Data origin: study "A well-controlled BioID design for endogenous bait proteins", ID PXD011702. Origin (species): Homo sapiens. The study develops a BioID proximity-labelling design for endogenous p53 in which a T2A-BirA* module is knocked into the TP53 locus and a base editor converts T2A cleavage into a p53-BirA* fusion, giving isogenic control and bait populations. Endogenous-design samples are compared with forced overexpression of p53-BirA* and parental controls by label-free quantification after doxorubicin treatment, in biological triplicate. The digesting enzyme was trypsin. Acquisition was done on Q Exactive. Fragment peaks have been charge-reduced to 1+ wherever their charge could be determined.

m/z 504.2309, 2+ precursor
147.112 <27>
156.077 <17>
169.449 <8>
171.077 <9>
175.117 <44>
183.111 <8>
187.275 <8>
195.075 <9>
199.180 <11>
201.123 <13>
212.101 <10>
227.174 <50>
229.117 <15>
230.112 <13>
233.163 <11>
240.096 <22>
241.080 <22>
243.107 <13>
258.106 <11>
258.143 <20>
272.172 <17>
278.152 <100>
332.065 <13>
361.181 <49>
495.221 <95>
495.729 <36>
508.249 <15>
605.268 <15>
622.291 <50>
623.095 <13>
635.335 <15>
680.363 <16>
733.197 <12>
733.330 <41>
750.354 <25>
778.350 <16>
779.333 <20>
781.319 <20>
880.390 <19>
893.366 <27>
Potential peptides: {"QEQNFADR": "99%"}
Mods: none
Molecular formula: C41H62N14O16
Calculated monoisotopic mass: 1006.4468 Da
Mass error: +0.4 ppm
Bond coverage: 5 of 7
Precursor neutral mass: 1006.447 Da
Residues the ladder does not order: Q1-E2, A6-D7
Assignments: 175.117 [y1], 361.181 [y3], 508.249 [y4], 622.291 [y5], 750.354 [y6], 258.106 [b2], 605.268 [y5-NH3], 733.330 [y6-NH3], 240.096 [b2-H2O], 241.080 [b2-NH3], 230.112 [a2], 495.221 [prec-H2O++], 243.107 [internal QN]